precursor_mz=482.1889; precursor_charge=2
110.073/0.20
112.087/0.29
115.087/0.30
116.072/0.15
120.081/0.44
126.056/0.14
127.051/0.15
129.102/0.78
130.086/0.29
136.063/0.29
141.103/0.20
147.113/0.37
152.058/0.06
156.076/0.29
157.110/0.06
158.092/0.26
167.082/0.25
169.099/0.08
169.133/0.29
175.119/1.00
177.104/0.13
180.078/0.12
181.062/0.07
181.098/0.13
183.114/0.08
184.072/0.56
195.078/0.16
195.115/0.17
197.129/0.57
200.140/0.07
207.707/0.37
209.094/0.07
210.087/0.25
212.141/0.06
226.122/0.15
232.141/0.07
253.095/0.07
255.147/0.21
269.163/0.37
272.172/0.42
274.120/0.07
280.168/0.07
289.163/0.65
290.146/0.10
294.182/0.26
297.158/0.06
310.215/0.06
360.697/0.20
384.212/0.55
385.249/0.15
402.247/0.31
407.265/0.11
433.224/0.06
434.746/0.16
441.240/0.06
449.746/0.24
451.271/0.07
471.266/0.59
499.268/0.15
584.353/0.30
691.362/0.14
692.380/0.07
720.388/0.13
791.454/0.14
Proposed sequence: GS(+79.97)GLS(+79.97)LGGR (0.99)
PTMs: phosphorylation on S2 and phosphorylation on S5 | Chemical formula: C32H60N12O18P2 | Matched intensity: 29% | Precursor neutral mass: 962.363 Da | Stretches of unproven order: G1-S5
Fragment matches: 112.09: R-NH3 immonium; 127.05: b2-H3PO4; 157.11: y1-H2O; 158.09: y1-NH3; 175.12: y1; 184.07: b3-H3PO4; 232.14: y2; 289.16: y3; 297.16: b4-H3PO4; 402.25: y4; 471.27: y5-H3PO4; 584.35: y6-H3PO4

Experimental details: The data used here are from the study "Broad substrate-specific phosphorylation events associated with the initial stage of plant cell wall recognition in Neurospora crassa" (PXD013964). Sample organism: Neurospora crassa. Experimental condition: strain: FGSC 2489; genotype: wild type; medium: Vogel's salts, pre-grown on 2% sucrose; treatment: D-glucose; dose: 2 mM; time: 2 minute; extract: IMAC phosphopeptide enrichment. Analysis was carried out on Q Exactive.